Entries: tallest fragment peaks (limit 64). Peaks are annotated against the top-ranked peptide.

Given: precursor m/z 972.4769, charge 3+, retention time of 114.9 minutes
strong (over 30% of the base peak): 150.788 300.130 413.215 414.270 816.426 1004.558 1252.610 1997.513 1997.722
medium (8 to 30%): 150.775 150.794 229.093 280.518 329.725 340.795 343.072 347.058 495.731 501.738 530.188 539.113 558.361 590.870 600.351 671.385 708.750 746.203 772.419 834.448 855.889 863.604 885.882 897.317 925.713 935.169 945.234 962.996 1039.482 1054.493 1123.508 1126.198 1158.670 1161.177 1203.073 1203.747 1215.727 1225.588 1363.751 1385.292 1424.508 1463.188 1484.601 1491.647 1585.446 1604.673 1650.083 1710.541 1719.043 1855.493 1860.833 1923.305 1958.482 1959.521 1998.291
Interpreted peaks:
414.270  y4
600.351  y5 +W
671.385  y6 +A
834.448  y7 +Y
1004.558  y9 +GL
229.093  b2 +NN
300.130  b3 +A
413.215  b4 +I
1252.610  b12
Peptide matches: {"NNAIVGNIGHFDNEVDMAGLYAWPGIK": "90%"}
PTMs: none | Formula: C131H195N35O39S | Monoisotopic mass: 2914.4072 Da | Error: +0.6 ppm | Share of listed intensity explained: 23% | Backbone bonds with an ion: 9 of 26 | Source protein: Adenosylhomocysteinase (CHLRE_03g204250v5, A8IXE0)

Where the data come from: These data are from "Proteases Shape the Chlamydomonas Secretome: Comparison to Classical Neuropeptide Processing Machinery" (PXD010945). Sample organism: Chlamydomonas reinhardtii. Sample conditions: material: soluble secretome of mating gametes; extract: SDS-PAGE gel slice, tryptic digest. Enzyme used for proteolysis: trypsin. Instrument = Orbitrap Fusion.